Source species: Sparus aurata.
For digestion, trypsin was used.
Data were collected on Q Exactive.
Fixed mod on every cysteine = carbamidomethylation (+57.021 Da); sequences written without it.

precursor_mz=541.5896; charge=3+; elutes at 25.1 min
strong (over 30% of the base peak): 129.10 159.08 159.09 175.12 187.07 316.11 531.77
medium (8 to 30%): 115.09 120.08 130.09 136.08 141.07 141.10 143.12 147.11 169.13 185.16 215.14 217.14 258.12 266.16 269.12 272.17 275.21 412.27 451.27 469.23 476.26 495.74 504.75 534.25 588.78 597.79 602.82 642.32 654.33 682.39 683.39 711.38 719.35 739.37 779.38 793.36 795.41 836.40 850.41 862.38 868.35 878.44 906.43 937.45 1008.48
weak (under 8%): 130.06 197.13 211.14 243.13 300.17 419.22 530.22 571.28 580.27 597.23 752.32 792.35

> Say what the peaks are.
* 147.11 = y1+ +K
* 275.21 = y2+ +K
* 412.27 = y3+ +H
* 642.32 = y5+ +DD
* 779.38 = y6+ +H
* 850.41 = y7+ +A
* 937.45 = y8+ +S
* 469.23 = y8++
* 1008.48 = y9+ +A
* 504.75 = y9++
* 597.79 = y10++ +W
* 654.33 = y11++ +L
* 187.07 = b2+ +DA
* 316.11 = b3+ +E
* 129.10 = y1-H2O+
* 130.09 = y1-NH3+
* 495.74 = y9-H2O++
* 588.78 = y10-H2O++
* 159.08 = a2+
* 215.14 = internal-EL-CO
* 243.13 = internal-EL
* 258.12 = internal-WA
* 266.16 = internal-HK
* 300.17 = internal-LW
* 159.09 = immonium W

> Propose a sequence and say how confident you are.
1. DAELWASAHDDHKK [0.99]

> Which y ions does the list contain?
y1, y2, y3, y5, y6, y7, y8, y9, y10 and y11.